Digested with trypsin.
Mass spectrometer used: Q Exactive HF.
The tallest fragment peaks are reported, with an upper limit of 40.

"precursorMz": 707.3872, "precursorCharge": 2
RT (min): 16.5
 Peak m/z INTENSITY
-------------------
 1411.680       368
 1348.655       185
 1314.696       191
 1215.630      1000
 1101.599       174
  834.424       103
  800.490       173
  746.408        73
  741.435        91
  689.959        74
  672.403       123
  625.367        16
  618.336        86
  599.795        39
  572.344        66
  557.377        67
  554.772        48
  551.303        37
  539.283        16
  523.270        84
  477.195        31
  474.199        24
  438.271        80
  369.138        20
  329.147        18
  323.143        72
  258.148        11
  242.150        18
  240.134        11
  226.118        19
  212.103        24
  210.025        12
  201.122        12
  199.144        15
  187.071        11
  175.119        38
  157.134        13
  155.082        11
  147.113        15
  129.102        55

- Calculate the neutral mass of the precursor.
  Taking the proton mass 1.00728 off the m/z and then multiplying by 2 gives 1412.760 Da.

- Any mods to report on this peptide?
  Modifications to report: none.

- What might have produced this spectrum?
  VVGGDADKDVAVLR
Confidence in the match: confident
Alternative assignments: -

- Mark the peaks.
  175.119 → y1
187.071 → DA internal
199.144 → b2
329.147 → VGGD internal
551.303 → y10²⁺
557.377 → y5
672.403 → y6
800.490 → y7
1101.599 → y10
1215.630 → y12
1314.696 → y13

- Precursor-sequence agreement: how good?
  m/z (calc) = 707.3884; error = -1.8 ppm.

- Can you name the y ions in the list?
  y1, y5, y6, y7, y10, y12 and y13.